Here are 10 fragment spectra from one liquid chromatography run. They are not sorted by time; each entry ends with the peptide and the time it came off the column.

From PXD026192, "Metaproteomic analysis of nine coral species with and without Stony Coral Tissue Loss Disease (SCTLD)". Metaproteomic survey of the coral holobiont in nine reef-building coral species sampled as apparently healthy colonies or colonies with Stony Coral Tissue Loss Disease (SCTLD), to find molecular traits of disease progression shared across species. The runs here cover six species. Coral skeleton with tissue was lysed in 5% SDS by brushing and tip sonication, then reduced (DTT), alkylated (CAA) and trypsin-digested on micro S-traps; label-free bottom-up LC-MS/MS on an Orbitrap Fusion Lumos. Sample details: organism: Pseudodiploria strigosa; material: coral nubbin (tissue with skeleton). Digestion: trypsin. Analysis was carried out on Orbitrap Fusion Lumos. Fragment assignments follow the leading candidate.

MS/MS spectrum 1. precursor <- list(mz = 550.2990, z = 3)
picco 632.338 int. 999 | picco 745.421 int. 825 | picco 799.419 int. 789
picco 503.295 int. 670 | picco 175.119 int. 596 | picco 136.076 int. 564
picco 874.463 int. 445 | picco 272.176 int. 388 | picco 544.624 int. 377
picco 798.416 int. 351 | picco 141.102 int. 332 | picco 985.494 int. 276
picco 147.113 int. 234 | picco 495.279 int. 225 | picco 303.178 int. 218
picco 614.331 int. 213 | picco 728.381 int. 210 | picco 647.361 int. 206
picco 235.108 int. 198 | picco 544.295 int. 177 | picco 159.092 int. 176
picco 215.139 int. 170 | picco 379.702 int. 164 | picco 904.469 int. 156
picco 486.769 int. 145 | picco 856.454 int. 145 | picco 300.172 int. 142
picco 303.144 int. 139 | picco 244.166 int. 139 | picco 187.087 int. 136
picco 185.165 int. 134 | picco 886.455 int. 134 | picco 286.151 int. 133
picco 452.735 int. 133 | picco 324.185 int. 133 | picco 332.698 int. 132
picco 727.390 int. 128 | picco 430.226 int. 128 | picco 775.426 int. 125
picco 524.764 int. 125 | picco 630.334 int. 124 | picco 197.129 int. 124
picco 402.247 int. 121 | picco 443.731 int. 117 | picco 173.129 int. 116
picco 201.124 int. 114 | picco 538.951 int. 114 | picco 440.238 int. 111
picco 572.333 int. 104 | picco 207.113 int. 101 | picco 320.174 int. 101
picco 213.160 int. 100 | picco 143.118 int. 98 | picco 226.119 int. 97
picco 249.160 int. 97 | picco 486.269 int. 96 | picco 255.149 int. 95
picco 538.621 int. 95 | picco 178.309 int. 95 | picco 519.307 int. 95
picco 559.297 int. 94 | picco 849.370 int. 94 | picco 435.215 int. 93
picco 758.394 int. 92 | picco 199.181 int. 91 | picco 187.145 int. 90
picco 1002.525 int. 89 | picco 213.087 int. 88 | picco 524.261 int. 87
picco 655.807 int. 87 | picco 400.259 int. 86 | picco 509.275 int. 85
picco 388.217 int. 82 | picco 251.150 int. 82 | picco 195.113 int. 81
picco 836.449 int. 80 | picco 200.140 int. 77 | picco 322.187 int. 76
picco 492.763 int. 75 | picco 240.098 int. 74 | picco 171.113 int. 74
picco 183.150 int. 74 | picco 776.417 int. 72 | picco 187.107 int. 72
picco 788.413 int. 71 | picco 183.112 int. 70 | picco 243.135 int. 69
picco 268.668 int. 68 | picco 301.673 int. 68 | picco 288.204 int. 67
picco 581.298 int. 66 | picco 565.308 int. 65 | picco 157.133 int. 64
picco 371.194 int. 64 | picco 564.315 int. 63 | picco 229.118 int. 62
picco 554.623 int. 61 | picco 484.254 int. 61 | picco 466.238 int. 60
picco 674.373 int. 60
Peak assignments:
136.08,imm. Y
173.13,internal TV-CO
175.12,y1
183.11,internal TV-H2O
200.14,internal KA
201.12,internal TV
215.14,internal EL-CO
243.14,internal EL
251.15,b4-H2O++
286.15,y2-NH3
303.14,b2-NH3
303.18,y2
320.17,b2
324.19,b5++
371.19,internal QEL
379.70,b6-NH3++
388.22,b6++
402.25,y3
443.73,b7-H2O++
452.74,b7++
486.27,y4-NH3
492.76,y8-H2O++
503.30,y4
509.28,b8++
519.31,b4
544.30,prec-H2O+++
544.62,prec-NH3+++
614.33,y5-H2O
630.33,b5-NH3
632.34,y5
647.36,b5
745.42,y6
758.39,b6-NH3
775.43,b6
856.45,y7-H2O
874.46,y7
886.46,b7-H2O
904.47,b7
985.49,y8-NH3
1002.53,y8
Candidate peptides:
1. YRKAQQELETVQR [confident, 99%]
RT (min): 55.9

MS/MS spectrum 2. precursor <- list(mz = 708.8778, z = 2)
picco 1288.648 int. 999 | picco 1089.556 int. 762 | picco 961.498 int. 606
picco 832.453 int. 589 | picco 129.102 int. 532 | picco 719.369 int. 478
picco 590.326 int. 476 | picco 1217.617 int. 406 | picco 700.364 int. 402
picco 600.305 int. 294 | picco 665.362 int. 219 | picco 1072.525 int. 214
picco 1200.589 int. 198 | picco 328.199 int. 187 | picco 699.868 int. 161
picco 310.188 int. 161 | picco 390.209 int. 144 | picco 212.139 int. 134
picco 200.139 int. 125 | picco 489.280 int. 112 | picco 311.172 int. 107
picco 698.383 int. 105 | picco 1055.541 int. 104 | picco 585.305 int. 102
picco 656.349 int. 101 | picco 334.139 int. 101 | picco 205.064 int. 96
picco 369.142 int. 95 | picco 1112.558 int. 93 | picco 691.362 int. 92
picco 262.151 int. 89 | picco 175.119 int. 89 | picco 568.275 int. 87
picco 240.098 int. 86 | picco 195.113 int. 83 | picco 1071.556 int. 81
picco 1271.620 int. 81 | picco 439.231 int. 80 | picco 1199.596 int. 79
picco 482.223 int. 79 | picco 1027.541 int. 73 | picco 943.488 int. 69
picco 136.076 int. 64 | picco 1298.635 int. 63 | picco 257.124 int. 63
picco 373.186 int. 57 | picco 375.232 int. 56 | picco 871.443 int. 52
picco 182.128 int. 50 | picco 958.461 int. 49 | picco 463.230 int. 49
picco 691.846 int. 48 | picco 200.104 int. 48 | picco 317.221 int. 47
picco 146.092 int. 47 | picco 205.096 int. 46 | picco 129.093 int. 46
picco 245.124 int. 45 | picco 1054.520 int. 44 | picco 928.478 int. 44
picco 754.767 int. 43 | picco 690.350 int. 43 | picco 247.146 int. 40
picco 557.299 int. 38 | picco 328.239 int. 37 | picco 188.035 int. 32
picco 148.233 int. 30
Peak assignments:
182.13,b2-H2O
200.10,internal AQ
200.14,b2
245.12,y2-NH3
257.12,internal QQ
262.15,y2
310.19,b3-H2O
311.17,b3-NH3
328.20,b3
373.19,y3-NH3
390.21,y3
439.23,b4-NH3
489.28,y4
568.28,b5-NH3
585.31,b5
590.33,y5
600.31,y10-H2O++
656.35,b11++
698.38,b6
699.87,prec-H2O++
700.36,prec-NH3++
719.37,y6
832.45,y7
928.48,b8
943.49,y8-H2O
961.50,y8
1027.54,b9
1071.56,y9-H2O
1072.53,y9-NH3
1089.56,y9
1199.60,y10-H2O
1200.59,y10-NH3
1217.62,y10
1271.62,y11-NH3
1288.65,y11
Candidate peptides:
1. KAQQELETVQRS [confident, 99%]
RT (min): 27.3

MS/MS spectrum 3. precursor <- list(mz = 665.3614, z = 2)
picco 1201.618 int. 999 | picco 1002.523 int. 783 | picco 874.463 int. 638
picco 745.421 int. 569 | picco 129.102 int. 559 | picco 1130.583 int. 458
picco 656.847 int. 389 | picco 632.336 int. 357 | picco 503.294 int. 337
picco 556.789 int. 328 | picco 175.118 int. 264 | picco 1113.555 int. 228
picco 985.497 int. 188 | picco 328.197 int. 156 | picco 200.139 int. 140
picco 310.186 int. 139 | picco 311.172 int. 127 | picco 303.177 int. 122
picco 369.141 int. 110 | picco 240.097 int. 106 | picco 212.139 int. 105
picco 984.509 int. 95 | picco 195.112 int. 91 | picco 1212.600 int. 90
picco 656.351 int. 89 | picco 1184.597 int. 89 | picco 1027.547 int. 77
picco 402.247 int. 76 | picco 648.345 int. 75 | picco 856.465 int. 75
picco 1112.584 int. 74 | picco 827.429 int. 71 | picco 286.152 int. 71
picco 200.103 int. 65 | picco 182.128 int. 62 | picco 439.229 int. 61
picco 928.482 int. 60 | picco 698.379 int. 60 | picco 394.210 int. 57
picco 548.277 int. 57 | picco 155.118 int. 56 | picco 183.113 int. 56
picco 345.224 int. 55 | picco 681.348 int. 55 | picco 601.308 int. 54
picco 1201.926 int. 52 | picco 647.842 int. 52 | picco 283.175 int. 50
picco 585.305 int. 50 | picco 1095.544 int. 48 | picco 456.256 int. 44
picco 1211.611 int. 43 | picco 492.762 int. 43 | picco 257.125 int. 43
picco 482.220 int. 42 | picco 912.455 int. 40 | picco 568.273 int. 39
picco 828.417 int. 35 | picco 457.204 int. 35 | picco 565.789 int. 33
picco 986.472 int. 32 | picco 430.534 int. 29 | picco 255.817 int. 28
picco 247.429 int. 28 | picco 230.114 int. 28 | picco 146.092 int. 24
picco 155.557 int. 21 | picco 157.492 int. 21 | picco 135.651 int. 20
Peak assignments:
175.12,y1
182.13,b2-H2O
183.11,b2-NH3
200.10,internal AQ
200.14,b2
257.13,internal QQ
286.15,y2-NH3
303.18,y2
310.19,b3-H2O
311.17,b3-NH3
328.20,b3
402.25,y3
439.23,b4-NH3
456.26,b4
457.20,internal AQQE
492.76,y8-H2O++
503.29,y4
556.79,y9-H2O++
565.79,y9++
568.27,b5-NH3
585.31,b5
601.31,y10++
632.34,y5
656.35,prec-H2O++
656.85,prec-NH3++
681.35,b6-NH3
698.38,b6
745.42,y6
827.43,b7
856.47,y7-H2O
874.46,y7
928.48,b8
984.51,y8-H2O
985.50,y8-NH3
1002.52,y8
1027.55,b9
1112.58,y9-H2O
1113.56,y9-NH3
1130.58,y9
1184.60,y10-NH3
1201.62,y10
Candidate peptides:
1. KAQQELETVQR [confident, 99%]
RT (min): 26.5

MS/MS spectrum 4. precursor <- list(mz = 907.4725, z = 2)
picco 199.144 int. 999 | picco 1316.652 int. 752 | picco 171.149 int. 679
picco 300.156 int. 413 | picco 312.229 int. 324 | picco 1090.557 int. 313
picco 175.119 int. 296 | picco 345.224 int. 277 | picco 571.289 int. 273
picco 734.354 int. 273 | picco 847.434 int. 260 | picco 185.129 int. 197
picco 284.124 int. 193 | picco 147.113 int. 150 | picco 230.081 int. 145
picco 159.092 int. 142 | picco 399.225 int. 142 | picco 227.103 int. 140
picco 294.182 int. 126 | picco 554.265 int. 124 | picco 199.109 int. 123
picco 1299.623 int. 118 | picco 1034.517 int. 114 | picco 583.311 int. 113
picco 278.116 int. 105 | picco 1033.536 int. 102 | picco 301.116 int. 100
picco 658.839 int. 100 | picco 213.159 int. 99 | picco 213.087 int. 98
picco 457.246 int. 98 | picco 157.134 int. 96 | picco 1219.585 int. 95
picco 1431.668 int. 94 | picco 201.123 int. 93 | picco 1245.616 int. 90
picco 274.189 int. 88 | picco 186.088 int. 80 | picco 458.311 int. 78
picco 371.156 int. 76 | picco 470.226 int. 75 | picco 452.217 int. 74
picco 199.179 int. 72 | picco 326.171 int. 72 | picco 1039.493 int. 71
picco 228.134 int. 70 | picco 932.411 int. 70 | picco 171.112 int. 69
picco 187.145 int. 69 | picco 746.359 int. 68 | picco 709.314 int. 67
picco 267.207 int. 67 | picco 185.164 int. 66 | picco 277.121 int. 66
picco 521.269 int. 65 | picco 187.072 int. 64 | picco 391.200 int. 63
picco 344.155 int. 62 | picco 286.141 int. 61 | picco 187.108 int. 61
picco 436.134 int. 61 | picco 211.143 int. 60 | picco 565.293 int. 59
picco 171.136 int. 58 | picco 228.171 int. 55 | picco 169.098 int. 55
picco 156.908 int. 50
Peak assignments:
147.11,y1
157.13,internal LA-CO
169.10,internal SV-H2O
171.15,a2
185.13,internal LA
185.16,internal VL-CO
187.07,internal AD
187.11,internal SV
199.11,internal PE-CO
199.14,b2
213.09,internal DP
213.16,internal VL
227.10,internal PE
278.12,internal YN
284.12,internal ADP
294.18,y2
300.16,internal LAD
312.23,b3
371.16,internal PEGS
391.20,internal LYN
399.23,internal VLAD
457.25,y3
470.23,internal PEGSV
554.27,y4-NH3
571.29,y4
583.31,internal PEGSVL
734.35,y5
847.43,y6
1033.54,y8
1090.56,y9
1299.62,y11-NH3
1316.65,y11
1431.67,y12
Candidate peptides:
1. VVLADPEGSVLYNYFK [confident, 99%]
RT (min): 60.4

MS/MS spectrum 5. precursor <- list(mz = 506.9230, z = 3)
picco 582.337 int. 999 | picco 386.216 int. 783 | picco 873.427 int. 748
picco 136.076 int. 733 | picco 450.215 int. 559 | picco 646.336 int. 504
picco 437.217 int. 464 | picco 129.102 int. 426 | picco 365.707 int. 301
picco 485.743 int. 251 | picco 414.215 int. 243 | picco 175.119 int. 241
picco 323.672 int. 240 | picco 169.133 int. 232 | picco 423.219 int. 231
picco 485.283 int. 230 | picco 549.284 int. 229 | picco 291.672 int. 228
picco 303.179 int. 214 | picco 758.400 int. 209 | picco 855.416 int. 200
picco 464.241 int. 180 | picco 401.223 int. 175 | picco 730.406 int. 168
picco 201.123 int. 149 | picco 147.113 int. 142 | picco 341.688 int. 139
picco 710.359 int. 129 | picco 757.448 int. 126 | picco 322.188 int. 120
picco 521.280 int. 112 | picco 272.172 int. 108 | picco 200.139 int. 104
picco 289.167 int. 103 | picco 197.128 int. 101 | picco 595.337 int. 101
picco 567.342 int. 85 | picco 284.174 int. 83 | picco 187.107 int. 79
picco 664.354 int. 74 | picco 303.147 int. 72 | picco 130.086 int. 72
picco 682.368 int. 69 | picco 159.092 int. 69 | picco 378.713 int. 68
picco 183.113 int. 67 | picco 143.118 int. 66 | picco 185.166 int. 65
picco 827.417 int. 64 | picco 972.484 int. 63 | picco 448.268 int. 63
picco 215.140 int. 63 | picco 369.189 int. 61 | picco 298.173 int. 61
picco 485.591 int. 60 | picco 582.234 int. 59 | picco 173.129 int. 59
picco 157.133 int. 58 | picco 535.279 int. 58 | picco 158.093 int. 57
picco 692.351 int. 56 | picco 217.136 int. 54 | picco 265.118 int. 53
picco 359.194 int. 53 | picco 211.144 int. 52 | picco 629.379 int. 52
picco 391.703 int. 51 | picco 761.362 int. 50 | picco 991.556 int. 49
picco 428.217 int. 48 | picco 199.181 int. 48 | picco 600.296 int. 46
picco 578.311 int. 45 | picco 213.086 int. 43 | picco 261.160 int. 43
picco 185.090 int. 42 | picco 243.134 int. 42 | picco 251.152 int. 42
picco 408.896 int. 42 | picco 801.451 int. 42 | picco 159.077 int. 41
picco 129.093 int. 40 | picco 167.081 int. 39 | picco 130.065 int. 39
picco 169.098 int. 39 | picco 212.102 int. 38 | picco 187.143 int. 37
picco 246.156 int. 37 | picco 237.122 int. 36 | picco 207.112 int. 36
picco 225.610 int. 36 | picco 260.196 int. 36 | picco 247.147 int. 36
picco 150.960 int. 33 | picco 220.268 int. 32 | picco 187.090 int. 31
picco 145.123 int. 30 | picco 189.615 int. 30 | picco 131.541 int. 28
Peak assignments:
136.08,imm. Y
158.09,y1-NH3
175.12,y1
225.61,y4++
246.16,y2
289.17,b4-H2O++
291.67,y6-CH4SO++
298.17,b4++
303.15,b2-NH3
303.18,y3
323.67,y6++
386.22,y4-CH4SO
437.22,b6++
448.27,b3
450.22,y4
485.28,y5-CH4SO
485.59,prec-CH4SO+++
485.74,b7++
535.28,b8++
549.28,y5
567.34,a4
578.31,b4-NH3
582.34,y6-CH4SO
595.34,b4
600.30,y10++
646.34,y6
730.41,a5
758.40,b5
761.36,y7
855.42,b6-H2O
873.43,b6
Candidate peptides:
1. YRKFYDPVM[Oxidation]GAR [confident, 99%]
RT (min): 65.4

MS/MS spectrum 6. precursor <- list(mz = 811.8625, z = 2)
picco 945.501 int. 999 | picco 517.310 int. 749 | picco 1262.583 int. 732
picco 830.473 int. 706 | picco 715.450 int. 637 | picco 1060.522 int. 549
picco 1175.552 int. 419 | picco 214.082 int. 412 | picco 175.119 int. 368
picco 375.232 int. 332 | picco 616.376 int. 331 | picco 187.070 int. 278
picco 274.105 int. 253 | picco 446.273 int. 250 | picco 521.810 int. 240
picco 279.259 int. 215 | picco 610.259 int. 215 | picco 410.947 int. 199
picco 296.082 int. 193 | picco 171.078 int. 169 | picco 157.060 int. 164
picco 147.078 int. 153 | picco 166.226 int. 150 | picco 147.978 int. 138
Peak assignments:
147.08,a2
157.06,b2-H2O
175.12,y1
187.07,internal GE
214.08,b3-H2O
274.11,internal SGE
375.23,y3
446.27,y4
517.31,y5
616.38,y6
715.45,y7
830.47,y8
945.50,y9
1060.52,y10
1175.55,y11
1262.58,y12
Candidate peptides:
1. SSGESDDDDVVAASIR [confident, 99%]
RT (min): 34.2

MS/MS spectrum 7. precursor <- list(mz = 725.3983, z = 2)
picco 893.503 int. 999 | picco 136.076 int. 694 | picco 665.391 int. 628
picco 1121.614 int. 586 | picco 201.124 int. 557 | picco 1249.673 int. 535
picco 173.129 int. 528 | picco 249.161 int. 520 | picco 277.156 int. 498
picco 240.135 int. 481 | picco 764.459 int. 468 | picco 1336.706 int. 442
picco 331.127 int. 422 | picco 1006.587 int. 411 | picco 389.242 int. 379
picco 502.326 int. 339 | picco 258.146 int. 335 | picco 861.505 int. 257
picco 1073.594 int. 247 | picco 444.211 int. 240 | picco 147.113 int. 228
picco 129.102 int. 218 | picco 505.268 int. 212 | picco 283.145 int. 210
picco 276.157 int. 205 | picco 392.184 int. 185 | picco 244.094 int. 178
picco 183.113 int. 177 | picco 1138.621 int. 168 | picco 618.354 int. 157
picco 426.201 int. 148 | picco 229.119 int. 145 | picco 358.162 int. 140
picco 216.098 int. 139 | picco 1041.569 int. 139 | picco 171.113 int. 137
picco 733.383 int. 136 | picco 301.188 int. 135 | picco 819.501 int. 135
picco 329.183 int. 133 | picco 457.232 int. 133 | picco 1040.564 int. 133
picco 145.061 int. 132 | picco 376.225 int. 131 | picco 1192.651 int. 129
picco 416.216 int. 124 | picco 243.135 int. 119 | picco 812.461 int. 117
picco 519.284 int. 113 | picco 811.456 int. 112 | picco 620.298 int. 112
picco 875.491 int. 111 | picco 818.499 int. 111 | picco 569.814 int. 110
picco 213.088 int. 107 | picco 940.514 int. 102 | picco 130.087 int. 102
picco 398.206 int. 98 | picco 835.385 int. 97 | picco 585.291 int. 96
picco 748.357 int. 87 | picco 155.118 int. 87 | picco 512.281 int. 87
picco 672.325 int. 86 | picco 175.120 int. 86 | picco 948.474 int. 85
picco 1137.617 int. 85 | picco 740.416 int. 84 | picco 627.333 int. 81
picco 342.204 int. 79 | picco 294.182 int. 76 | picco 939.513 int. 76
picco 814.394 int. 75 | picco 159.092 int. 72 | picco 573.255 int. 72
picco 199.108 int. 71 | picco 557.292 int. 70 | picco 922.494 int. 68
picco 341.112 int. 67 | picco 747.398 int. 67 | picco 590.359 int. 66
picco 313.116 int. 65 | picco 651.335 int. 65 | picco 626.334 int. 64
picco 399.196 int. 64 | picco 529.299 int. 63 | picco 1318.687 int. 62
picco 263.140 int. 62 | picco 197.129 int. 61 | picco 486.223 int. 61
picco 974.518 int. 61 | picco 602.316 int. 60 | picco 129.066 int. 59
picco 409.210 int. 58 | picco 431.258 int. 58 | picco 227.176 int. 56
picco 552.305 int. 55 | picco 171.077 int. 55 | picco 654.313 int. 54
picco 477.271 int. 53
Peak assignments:
129.07,internal GA
129.10,y1-H2O
130.09,y1-NH3
136.08,imm. Y
145.06,internal SG
147.11,y1
173.13,a2
183.11,b2-H2O
201.12,b2
216.10,internal SGA
227.18,internal LL
229.12,internal DI
240.14,b3-H2O
243.14,internal IE
244.09,internal GAD
249.16,internal YL-CO
258.15,b3
263.14,internal VY
276.16,y2
277.16,internal YL
301.19,a4
329.18,b4
331.13,internal SGAD
342.20,internal IEV
358.16,internal DIE
376.23,internal VYL
389.24,y3
392.18,internal EVY
416.22,a5
426.20,b5-H2O
444.21,b5
457.23,internal DIEV
502.33,y4
505.27,internal IEVY
519.28,internal YLLE
529.30,a6
552.31,y9-H2O++
557.29,b6
665.39,y5
764.46,y6
875.49,y7-H2O
893.50,y7
948.47,b9
1006.59,y8
1121.61,y9
1192.65,y10
1249.67,y11
1318.69,y12-H2O
1336.71,y12
Candidate peptides:
1. LSGADIEVYLLEK [confident, 99%]
RT (min): 58.4

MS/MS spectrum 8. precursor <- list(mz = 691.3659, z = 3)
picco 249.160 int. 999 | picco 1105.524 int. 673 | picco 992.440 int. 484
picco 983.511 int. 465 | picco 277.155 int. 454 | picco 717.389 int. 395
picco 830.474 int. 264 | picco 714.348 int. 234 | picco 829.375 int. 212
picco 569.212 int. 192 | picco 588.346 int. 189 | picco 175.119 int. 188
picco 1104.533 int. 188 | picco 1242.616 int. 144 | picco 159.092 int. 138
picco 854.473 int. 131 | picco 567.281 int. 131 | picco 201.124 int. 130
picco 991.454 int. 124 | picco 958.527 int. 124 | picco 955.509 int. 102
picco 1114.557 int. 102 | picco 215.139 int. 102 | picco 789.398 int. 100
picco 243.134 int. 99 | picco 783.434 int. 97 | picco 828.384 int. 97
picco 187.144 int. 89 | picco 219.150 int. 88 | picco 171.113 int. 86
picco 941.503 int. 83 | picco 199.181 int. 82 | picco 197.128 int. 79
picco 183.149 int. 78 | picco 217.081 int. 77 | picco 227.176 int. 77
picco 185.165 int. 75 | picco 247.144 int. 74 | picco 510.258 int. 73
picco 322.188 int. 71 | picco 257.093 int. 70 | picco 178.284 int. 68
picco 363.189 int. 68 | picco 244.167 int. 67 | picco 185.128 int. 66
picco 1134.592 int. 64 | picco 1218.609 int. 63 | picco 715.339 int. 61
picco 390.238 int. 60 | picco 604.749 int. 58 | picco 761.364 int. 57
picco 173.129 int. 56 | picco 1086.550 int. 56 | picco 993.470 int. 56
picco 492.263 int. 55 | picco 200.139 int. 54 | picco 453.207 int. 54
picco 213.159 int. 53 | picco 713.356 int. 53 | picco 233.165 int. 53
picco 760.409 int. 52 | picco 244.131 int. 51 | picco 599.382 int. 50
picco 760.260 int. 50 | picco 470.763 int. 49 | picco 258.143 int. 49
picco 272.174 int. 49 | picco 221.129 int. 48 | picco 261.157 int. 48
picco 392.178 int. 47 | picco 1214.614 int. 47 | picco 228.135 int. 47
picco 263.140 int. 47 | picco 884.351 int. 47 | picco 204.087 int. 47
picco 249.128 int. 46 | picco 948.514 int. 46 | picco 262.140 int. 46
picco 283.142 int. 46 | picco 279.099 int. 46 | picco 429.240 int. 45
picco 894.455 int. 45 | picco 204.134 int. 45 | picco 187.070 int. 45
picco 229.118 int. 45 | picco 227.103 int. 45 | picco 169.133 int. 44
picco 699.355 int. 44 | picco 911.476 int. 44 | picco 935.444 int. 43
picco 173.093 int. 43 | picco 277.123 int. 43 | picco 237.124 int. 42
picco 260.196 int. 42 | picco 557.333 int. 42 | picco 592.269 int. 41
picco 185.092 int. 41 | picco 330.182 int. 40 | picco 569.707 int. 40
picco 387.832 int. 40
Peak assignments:
175.12,y1
185.13,b2
470.76,y8-H2O++
492.26,b9++
588.35,y5
717.39,y6
783.43,b7
830.47,y7
854.47,b8
941.50,y8-NH3
958.53,y8
983.51,b9
1114.56,b10
1214.61,a11
1218.61,y10
1242.62,b11
Candidate peptides:
1. LAARLEEAEMQIESLNVR [confident, 99%]
RT (min): 58.6

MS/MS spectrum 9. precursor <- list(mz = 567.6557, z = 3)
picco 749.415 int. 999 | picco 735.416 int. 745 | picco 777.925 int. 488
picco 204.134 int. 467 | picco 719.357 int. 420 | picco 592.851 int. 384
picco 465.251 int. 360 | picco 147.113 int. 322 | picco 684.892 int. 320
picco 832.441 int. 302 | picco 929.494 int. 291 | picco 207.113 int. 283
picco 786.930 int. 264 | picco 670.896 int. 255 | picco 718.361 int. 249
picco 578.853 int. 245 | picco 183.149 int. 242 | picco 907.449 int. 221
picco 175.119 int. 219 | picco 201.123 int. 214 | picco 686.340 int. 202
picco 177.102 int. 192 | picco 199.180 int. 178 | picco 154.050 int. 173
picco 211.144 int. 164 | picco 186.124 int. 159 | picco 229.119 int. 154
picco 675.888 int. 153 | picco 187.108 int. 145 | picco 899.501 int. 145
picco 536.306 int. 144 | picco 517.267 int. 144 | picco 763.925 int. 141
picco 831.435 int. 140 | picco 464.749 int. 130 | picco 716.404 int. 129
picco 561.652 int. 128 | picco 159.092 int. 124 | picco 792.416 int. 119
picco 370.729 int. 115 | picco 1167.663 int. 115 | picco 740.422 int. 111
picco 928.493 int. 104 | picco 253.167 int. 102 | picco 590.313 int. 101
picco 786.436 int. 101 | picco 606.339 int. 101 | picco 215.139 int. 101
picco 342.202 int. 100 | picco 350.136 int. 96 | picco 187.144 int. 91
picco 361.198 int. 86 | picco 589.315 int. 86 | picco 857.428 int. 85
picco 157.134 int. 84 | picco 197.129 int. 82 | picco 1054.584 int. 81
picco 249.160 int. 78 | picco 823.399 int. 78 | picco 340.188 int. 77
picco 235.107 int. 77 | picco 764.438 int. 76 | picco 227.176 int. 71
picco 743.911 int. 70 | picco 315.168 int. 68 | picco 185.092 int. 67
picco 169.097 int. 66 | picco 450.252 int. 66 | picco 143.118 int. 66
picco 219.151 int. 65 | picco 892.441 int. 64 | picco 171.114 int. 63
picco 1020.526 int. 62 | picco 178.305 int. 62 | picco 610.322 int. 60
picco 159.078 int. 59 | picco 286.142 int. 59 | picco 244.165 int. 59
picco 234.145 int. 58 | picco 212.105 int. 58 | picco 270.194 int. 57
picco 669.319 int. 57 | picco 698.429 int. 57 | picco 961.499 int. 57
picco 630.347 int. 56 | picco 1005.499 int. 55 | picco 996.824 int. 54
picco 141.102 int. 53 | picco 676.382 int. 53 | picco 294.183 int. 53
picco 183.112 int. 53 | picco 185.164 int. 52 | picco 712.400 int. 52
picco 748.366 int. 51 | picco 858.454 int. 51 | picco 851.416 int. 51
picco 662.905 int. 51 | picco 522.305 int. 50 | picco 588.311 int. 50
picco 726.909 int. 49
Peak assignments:
147.11,y1
186.12,y2-H2O
187.11,y2-NH3
204.13,y2
253.17,b2-NH3
270.19,b2
315.17,y3-H2O
370.73,b6++
517.27,y5
536.31,b9++
561.65,prec-H2O+++
592.85,b10++
630.35,y6
675.89,b12-H2O++
676.38,b12-NH3++
684.89,b12++
749.42,b13++
777.93,b14++
961.50,y9
1054.58,b9-NH3
1167.66,b10-NH3
Candidate peptides:
1. LRLSNRPAYLPSEGK [confident, 99%]
RT (min): 53.6

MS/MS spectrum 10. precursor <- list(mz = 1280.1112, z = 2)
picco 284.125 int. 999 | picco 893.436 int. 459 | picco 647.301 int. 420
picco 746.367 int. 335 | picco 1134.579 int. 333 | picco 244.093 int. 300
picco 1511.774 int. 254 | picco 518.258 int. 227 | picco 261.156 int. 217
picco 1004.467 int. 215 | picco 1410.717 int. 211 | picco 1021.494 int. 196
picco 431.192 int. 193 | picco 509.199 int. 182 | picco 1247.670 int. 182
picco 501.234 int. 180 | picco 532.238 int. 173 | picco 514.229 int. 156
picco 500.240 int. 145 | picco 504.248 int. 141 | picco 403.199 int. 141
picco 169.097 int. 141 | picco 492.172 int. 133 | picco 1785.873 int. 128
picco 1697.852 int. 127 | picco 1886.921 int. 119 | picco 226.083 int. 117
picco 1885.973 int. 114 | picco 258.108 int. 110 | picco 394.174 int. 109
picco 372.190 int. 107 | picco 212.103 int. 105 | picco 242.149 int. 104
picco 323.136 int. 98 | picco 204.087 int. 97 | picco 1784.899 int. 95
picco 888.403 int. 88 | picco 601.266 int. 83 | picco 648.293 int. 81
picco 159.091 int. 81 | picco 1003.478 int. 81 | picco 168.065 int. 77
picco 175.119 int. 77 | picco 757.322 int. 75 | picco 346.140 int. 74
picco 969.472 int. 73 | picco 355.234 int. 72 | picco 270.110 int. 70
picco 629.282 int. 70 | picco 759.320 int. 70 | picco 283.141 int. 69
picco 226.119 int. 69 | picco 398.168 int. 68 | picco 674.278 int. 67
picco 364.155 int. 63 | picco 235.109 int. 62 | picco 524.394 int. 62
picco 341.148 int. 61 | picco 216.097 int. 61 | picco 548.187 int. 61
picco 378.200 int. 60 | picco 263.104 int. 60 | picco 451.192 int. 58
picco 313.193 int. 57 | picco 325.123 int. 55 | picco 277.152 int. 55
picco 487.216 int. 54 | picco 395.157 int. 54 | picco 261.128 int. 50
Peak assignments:
159.09,imm. W
169.10,internal PA
212.10,internal NP
216.10,a2
226.08,b2-H2O
235.11,internal DF-CO
242.15,internal LQ
244.09,b2
258.11,internal EQ
261.16,y2
263.10,internal DF
277.15,internal YL
283.14,internal NPA
284.13,internal PAD
323.14,b3-H2O
341.15,b3
355.23,internal LLQ
372.19,y3-H2O
378.20,internal TYL
394.17,b4-H2O
395.16,b4-NH3
398.17,internal NPAD
431.19,internal PADF
501.23,y4-NH3
504.25,internal QFVE
509.20,b5-H2O
518.26,y4
532.24,internal PADFT
647.30,y5
674.28,b6
746.37,y6
757.32,b7-H2O
893.44,y7
1003.48,y8-H2O
1004.47,y8-NH3
1021.49,y8
1134.58,y9
1247.67,y10
1410.72,y11
1511.77,y12
1697.85,y13
1784.90,y14
Candidate peptides:
1. ENPADFTSWTYLLQFVEQENK [confident, 99%]
RT (min): 72.6